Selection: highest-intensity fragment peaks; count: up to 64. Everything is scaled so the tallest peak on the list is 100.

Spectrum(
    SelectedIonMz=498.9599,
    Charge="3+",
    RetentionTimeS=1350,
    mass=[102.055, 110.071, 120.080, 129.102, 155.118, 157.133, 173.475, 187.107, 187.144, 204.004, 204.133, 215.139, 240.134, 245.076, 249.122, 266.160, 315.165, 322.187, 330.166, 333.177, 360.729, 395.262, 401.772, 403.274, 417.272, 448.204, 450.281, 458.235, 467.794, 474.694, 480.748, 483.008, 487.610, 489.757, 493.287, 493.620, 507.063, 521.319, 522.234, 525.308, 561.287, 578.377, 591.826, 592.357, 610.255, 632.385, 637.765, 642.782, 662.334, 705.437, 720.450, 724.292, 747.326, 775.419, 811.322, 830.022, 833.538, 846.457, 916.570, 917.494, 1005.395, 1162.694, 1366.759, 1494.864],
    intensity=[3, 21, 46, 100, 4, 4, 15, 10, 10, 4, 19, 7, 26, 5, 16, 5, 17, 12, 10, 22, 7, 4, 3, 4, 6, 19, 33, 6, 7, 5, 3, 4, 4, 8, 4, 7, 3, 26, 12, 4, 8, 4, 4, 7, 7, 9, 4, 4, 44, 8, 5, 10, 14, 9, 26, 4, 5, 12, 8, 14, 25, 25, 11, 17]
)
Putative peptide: KALHKAALTIDEKG
How sure: almost certain, 99%
Modified residues: none | Formula: C66H115N19O20 | Calculated mass: 1493.8566 Da | Explained intensity: 45% | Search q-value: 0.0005 | From protein: Alpha-1-antiproteinase (SERPINA1, P34955) | Taxon: Bos taurus | Neutral mass: 1493.858 Da | Order taken from the database: A2-L3, K13-G14
Peak labels: 204.13: y_2; 333.18: y_3; 448.20: y_4; 561.29: y_5; 662.33: y_6; 775.42: y_7; 846.46: y_8; 917.49: y_9; 591.83: y_11++; 1366.76: y_13; 450.28: b_4; 578.38: b_5; 720.45: b_7; 360.73: b_7++; 833.54: b_8; 417.27: b_8++; 467.79: b_9++; 1162.69: b_11; 187.11: y_2-NH3; 315.17: y_3-H2O; 632.39: b_6-NH3; 916.57: b_9-H2O; 493.29: p-NH3+++; 1494.86: p; 322.19: ALH internal; 330.17: TID internal; 102.06: imm E; 110.07: imm H

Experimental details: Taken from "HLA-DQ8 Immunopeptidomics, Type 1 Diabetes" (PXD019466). The sample was prepared from Homo sapiens. Recorded for this sample: material: B lymphoblastoid cells (EBV-transformed), HLA-DQ8 immunopurified peptides; extract: anti-HLA-DQ immunoaffinity, acid elution. The peptides were not produced by a protease digestion step. Instrument = Orbitrap Fusion.